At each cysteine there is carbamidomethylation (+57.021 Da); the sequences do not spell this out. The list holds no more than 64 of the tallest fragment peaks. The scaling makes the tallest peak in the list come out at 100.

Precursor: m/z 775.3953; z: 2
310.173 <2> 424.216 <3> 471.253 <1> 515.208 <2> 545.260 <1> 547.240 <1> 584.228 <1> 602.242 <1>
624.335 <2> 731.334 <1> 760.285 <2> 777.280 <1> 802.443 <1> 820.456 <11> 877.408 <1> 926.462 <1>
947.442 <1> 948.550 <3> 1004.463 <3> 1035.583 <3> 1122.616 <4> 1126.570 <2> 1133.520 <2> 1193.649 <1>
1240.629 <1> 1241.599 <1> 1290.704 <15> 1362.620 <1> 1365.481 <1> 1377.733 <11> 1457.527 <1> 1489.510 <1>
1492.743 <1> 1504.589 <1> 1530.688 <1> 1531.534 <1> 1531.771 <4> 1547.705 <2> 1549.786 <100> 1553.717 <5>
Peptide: GDSPASSKPVSINYK
Confidence: 0.99
Modified residues: none | Molecular formula: C67H108N18O24 | Error: -1.5 ppm | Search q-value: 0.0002 | Observed mass: 1548.776 Da | Residues the ladder does not order: G1-D2, P9-V10, S11-I12, Y14-K15
Explained peaks: 310.173 is y2+ | 424.216 is y3+ | 471.253 is internal PASSK | 515.208 is b6+ | 584.228 is b7-H2O+ | 602.242 is b7+ | 624.335 is y5+ | 802.443 is y7-H2O+ | 820.456 is y7+ | 926.462 is b10+ | 948.550 is y8+ | 1035.583 is y9+ | 1122.616 is y10+ | 1126.570 is b12+ | 1193.649 is y11+ | 1240.629 is b13+ | 1290.704 is y12+ | 1377.733 is y13+ | 1549.786 is prec+

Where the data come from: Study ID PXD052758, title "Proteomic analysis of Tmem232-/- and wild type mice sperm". Sample origin: Mus musculus. Recorded for this sample: material: sperm from caudal epididymis; time: 8 weeks old; multiplexed genotypes: Tmem232 knockout and wild type. Protein digestion was performed with trypsin. Analysis was carried out on timsTOF Pro. The software merged each recognised isotope cluster into one peak at charge 1.